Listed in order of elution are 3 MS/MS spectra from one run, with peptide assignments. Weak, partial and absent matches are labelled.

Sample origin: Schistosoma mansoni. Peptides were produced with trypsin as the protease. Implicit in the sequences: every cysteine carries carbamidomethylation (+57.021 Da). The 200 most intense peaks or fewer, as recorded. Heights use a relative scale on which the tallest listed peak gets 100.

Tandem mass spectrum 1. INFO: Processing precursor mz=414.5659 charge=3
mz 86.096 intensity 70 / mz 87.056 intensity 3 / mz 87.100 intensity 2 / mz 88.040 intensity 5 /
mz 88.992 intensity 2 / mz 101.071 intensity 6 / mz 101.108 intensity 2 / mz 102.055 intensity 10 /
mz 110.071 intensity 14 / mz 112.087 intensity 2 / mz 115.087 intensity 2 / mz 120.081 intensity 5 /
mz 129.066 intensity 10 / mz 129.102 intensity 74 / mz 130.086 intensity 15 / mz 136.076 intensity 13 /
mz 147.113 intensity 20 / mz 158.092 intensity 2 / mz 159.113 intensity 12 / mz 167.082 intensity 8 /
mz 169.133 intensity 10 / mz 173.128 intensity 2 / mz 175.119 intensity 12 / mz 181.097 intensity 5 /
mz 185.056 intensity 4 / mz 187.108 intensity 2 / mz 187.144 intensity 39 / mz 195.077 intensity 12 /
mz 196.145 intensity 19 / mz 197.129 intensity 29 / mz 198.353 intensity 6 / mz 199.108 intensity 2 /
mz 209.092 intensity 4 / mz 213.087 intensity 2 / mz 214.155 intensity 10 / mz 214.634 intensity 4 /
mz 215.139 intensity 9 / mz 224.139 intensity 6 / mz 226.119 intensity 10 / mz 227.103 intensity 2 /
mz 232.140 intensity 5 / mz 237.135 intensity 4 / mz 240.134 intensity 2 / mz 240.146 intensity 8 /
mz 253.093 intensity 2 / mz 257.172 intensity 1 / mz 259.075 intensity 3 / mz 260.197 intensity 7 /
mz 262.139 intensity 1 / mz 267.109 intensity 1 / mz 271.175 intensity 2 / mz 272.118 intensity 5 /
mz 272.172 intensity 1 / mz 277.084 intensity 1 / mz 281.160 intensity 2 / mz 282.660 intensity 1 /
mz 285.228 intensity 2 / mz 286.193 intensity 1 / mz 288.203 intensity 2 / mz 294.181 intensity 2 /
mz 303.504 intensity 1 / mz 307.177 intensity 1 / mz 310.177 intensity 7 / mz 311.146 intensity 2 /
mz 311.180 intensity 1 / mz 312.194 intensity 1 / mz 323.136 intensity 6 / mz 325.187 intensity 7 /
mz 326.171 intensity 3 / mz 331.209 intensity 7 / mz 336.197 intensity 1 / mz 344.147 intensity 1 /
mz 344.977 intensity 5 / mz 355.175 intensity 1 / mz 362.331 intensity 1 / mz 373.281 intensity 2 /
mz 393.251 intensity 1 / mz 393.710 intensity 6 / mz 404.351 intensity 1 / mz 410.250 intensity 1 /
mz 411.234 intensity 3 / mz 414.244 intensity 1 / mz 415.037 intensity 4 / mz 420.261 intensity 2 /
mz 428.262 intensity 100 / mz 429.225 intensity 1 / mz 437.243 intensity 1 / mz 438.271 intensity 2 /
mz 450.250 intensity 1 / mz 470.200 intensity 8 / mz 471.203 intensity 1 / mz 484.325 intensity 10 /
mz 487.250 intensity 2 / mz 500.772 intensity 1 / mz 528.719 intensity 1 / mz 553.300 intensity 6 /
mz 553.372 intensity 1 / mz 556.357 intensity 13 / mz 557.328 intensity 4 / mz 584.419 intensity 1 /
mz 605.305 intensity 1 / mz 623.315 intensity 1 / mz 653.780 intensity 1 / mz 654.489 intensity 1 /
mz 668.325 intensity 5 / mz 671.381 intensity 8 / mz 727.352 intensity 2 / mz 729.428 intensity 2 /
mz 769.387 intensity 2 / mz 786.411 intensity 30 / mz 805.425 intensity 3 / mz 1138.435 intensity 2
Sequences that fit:
#1 QITIN[Deamidated]DKPVGR [0.99]
Bond coverage: 9 of 10
Measured neutral mass: 1240.676 Da
Residues the ladder does not order: Q1-I2
Ion assignments:
y1	175.119
y2	232.140
y3	331.209
y4	428.262
y4 2+	214.634
y5	556.357
y6	671.381
y6 2+	336.197
y7	786.411
y7 2+	393.710
y8 2+	450.250
y9 2+	500.772
y1-NH3	158.092
y4-H2O	410.250
y4-NH3	411.234
y7-NH3	769.387
b2-H2O	224.139
b3-H2O	325.187
b3-NH3	326.171
b4-H2O	438.271
b5-H2O	553.300
b6-H2O	668.325
a1	101.071
a2	214.155
internal-IN[Deamidated]D	344.147
imm. L/I	86.096
imm. D	88.040
imm. K	101.108
imm. R-NH3	112.087
imm. L/I M+1	87.100

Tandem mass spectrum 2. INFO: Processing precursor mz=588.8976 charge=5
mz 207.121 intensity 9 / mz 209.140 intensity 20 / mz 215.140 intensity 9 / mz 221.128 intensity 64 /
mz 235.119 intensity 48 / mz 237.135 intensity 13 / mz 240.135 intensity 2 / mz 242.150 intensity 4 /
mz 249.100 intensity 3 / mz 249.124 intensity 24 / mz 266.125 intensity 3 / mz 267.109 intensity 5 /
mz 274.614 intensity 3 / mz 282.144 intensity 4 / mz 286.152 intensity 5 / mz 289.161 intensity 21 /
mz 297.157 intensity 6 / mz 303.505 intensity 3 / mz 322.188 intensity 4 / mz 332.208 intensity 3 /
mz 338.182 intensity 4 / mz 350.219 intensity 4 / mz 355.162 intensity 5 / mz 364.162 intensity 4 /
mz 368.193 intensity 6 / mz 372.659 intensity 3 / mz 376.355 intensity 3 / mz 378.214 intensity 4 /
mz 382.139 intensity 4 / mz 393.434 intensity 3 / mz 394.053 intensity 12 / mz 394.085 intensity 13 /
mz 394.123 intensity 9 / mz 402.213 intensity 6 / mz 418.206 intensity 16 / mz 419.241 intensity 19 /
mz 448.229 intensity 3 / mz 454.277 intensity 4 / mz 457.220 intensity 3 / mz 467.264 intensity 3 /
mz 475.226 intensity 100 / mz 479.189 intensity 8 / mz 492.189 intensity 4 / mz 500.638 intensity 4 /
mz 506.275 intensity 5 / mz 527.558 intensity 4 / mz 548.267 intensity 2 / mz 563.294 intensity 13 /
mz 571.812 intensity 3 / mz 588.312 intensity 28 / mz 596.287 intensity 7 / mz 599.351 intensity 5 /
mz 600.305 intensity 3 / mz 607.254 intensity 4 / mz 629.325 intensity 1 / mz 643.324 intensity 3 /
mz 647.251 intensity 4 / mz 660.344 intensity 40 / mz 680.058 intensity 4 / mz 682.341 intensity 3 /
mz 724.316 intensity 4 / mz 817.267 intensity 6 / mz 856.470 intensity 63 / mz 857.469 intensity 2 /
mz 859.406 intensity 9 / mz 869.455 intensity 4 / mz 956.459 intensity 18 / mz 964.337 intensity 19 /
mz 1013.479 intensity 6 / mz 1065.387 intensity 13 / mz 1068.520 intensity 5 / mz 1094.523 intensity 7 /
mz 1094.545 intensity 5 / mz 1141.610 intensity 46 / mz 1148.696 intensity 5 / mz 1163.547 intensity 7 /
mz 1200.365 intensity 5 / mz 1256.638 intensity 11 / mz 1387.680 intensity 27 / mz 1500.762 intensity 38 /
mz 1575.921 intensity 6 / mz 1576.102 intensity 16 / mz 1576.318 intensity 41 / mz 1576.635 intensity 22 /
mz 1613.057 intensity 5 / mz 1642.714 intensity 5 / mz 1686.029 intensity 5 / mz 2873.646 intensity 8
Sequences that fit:
#1 FTPHEN[Deamidated]GAHLVHVLMDERPVPGSPFR [0.40]
Measured neutral mass: 2939.452 Da
Ion assignments:
y2	322.188
y3	419.241
y4	506.275
y5	563.294
y6	660.344
y8	856.470
y10	1141.610
y11	1256.638
y12	1387.680
y13	1500.762
b2	249.124
y3-NH3	402.213
y6-NH3	643.324
a2	221.128
internal-GAH	266.125
internal-HLV	350.219
internal-PHE	364.162
internal-HEN[Deamidated]	382.139
internal-PHEN[Deamidated]	479.189
y8 M+1	857.469

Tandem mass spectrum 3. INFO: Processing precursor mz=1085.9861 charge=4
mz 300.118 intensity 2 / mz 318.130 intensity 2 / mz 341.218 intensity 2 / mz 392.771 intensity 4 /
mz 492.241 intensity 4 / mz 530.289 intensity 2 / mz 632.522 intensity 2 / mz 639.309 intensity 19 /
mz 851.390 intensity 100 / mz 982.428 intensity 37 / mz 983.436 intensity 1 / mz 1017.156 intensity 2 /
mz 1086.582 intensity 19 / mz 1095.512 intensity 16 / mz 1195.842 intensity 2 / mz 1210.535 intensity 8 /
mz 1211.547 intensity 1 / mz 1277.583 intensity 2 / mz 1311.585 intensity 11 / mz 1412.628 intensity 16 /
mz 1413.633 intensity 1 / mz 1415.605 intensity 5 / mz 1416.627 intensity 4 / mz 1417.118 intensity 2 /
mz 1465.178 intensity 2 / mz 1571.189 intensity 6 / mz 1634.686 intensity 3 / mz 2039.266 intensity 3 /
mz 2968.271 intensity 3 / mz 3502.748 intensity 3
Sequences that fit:
#1 LINYSM[Oxidation]DHSQDELSPFHAETDVVANVTTDLMPDFTESR [0.40]
#2 LINYSMDHSQDELSP[Oxidation]FHAETDVVANVTTDLMPDFTESR [0.15]
Measured neutral mass: 4339.915 Da
Ion assignments for the first candidate:
y4	492.241
y5	639.309
y7	851.390
y8	982.428
y9	1095.512
y10	1210.535
y11	1311.585
y12	1412.628
b3	341.218
b26 2+	1465.178
internal-TTD-H2O	300.118
internal-TTD	318.130
y8 M+1	983.436
y10 M+1	1211.547
y12 M+1	1413.633